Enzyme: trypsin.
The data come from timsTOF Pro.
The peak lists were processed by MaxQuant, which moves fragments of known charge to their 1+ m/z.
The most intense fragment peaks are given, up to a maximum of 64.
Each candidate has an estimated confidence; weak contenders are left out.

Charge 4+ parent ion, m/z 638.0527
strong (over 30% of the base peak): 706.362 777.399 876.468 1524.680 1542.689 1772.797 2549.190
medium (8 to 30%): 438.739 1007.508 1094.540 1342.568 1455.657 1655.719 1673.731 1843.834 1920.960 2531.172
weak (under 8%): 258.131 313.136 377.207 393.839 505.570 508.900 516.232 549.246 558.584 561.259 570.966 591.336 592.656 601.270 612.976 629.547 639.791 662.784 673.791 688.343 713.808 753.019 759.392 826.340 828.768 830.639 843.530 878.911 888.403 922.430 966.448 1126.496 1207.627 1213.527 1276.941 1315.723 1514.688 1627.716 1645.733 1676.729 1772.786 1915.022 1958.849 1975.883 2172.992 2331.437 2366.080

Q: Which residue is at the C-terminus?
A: Lysine [K].

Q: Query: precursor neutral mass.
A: The neutral mass is 2548.182 Da, from (m/z − 1.00728) × 4.

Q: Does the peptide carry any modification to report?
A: Yes. Mods: carbamidomethylation on C9 and hydroxyisobutyrylation on K18.

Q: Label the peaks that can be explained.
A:
777.399  y6
1542.689  b13
2549.190  precursor
1772.797  b15
1524.680  b13-H2O
876.468  y7
706.362  y5
1342.568  b11
1655.719  b14-H2O
1455.657  b12
1673.731  b14
1843.834  b16
438.739  y7++
1094.540  y9
1007.508  y8
558.584  b14+++
2172.992  b18
1645.733  a14
1213.527  b10
591.336  y4
662.784  b11-H2O++
1207.627  y10
1958.849  b17
1126.496  b9
1514.688  a13
377.207  y3
759.392  y6-H2O

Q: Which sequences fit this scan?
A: VHTVRDEEC(+57.02)SELSMVADK(+86.04)TEK - probable, 90%

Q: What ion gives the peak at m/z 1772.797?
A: m/z 1772.797 is due to b15, that is, the first 15 residues (VHTVRDEECSELSMV), charge 1+.

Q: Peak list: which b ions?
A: b9, b10, b11, b12, b13, b14, b15, b16, b17 and b18.

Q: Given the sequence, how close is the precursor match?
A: The m/z should be 638.0519 in theory, so the error is +1.2 ppm.

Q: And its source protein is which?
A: Major urinary protein 17 (Mup17, B5X0G2), residues 74 to 94; it is shared, with other genes numbering 4.